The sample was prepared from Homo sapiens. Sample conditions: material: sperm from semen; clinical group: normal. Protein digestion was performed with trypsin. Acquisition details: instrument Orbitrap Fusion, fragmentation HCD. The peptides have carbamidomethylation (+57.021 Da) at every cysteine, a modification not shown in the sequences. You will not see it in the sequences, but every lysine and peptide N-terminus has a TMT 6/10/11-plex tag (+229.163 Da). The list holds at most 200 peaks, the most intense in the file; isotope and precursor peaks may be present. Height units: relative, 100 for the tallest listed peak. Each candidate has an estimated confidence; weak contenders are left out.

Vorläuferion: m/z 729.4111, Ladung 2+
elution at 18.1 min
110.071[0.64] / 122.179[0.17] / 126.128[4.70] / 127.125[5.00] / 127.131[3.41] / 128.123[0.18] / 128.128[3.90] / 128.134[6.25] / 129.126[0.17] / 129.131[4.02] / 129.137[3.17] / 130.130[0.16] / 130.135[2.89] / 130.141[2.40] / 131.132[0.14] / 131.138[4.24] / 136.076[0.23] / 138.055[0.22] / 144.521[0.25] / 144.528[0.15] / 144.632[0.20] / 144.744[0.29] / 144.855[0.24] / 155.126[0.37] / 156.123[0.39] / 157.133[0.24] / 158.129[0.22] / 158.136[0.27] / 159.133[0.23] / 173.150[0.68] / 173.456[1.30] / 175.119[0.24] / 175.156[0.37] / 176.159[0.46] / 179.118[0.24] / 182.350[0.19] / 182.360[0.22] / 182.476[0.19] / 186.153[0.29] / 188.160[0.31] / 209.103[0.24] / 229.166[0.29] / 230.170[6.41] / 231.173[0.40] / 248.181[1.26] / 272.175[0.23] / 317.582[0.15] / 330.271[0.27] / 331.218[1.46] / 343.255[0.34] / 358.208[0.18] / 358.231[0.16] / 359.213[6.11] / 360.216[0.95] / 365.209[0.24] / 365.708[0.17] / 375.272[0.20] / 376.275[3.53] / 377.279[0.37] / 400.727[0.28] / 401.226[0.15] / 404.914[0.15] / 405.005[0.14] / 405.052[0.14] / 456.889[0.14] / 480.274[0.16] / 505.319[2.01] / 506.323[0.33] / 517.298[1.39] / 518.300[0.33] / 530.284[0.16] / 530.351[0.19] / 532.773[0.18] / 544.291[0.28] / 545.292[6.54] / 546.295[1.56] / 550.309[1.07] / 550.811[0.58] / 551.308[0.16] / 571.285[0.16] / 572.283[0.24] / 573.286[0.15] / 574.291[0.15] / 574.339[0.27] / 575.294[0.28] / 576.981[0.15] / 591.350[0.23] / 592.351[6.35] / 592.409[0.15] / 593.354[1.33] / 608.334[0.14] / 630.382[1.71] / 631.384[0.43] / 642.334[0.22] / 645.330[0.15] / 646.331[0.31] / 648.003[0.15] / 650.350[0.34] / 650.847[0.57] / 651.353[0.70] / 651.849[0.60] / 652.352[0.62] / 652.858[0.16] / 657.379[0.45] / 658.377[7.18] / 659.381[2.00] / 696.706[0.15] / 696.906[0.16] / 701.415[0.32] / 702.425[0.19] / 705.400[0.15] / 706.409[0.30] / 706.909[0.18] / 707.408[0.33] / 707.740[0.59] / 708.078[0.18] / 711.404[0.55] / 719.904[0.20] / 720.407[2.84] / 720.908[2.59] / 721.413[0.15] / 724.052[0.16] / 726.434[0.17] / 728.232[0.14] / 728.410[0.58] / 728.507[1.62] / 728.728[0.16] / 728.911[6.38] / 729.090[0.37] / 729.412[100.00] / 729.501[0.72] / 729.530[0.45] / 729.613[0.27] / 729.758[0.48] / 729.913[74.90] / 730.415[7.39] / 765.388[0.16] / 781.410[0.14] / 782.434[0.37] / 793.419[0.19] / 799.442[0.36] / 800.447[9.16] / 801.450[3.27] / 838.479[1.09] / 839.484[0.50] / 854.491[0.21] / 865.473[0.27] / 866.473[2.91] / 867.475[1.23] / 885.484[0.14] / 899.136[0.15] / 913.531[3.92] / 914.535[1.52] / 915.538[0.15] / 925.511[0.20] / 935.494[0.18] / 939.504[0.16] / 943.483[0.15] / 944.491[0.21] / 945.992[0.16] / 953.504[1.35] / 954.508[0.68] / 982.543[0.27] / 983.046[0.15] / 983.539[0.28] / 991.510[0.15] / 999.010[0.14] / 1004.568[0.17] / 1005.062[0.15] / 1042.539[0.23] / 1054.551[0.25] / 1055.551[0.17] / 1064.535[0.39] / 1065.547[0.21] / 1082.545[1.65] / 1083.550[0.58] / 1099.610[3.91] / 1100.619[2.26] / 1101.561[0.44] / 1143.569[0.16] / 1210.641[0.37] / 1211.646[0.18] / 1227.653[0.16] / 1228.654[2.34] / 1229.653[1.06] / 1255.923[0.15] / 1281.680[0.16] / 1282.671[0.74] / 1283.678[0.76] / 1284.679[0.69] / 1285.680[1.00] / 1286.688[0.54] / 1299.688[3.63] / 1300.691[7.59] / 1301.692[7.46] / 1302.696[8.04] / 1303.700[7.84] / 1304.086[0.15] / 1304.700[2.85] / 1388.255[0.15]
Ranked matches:
- EWIAHSEK (firm)
Molecular formula: C61[13C]8H106N14[15N]2O18; Monoisotopic mass: 1456.8080 Da; Precursor error: -0.2 ppm; Intensity explained: 59%; Backbone bonds with an ion: 7 of 7; Species: Homo sapiens; Precursor neutral mass: 1456.808 Da; Order not fixed by the main ion series: none
Peaks accounted for: y1 376.275, y2 505.319, y3 592.351, y4^2 365.209, y5 800.447, y5^2 400.727, y6 913.531, y7 1099.610, y7^2 550.309, b1 359.213, b2 545.292, b3 658.377, b5 866.473, b6 953.504, b7 1082.545, y3-H2O 574.339, y5-H2O 782.434, b4-H2O 711.404, b6-H2O 935.494, b7-H2O 1064.535, b7-H2O^2 532.773, a1 331.218, a2 517.298, a3 630.382, a5 838.479, a6 925.511, a7 1054.551, precursor-H2O^2 720.407, precursor^2 729.412, internal AH 209.103, immonium H 110.071, tag ion 230.170, reporter ion 126.128, reporter ion 127.125, reporter ion 127.131, reporter ion 128.123, reporter ion 128.128, reporter ion 128.134, reporter ion 129.126, reporter ion 129.131, reporter ion 129.137, reporter ion 130.130, reporter ion 130.135, reporter ion 130.141, reporter ion 131.132, reporter ion 131.138, tag ion iso1 231.173, b1 iso1 360.216, y4^2 iso1 365.708, y1 iso1 377.279, y5^2 iso1 401.226, y2 iso1 506.323, a2 iso1 518.300, b2 iso1 546.295, y7^2 iso1 550.811, y7^2 iso2 551.308, y3 iso1 593.354, a3 iso1 631.384, b3 iso1 659.381, precursor-H2O^2 iso1 720.908, precursor-H2O^2 iso2 721.413, y5 iso1 801.450, a5 iso1 839.484, b5 iso1 867.475, y6 iso1 914.535, y6 iso2 915.538, b6 iso1 954.508, a7 iso1 1055.551, b7-H2O iso1 1065.547, b7 iso1 1083.550, y7 iso1 1100.619